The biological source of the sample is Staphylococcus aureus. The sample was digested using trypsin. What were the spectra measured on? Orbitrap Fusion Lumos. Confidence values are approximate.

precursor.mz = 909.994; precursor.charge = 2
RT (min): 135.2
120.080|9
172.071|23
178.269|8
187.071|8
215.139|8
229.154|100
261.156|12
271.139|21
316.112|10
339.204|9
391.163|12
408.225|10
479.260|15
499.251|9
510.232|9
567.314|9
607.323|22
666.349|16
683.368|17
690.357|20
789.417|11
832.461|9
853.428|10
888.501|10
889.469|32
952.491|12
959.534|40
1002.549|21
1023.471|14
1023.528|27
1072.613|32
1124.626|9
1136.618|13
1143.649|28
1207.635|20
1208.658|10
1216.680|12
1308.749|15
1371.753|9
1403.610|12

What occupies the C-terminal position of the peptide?
Lysine, K.

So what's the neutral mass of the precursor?
1817.973 Da, found by subtracting 1.00728 from the m/z and multiplying the difference by 2.

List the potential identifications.
GNVLDLAIAVVM[Oxidation]GAAFNK (high, 99%)

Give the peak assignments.
120.080	Imm-F
172.071	b2
261.156	y2
271.139	b3
408.225	y3
479.260	y4
499.251	b5
607.323	y6
666.349	b7-NH3
683.368	b7
690.357	y7-CH4SO
853.428	y8
952.491	y9
959.534	y10-CH4SO
1023.528	y10
1072.613	y11-CH4SO
1136.618	y11
1143.649	y12-CH4SO
1207.635	y12
1371.753	y14-CH4SO

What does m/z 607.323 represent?
Ion y6 is the peak at m/z 607.323: the last 6 residues (GAAFNK), charge 1+.

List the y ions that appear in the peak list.
y2, y3, y4, y6, y8, y9, y10, y11 and y12.

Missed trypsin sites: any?
None were missed.

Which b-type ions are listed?
b2, b3, b5 and b7.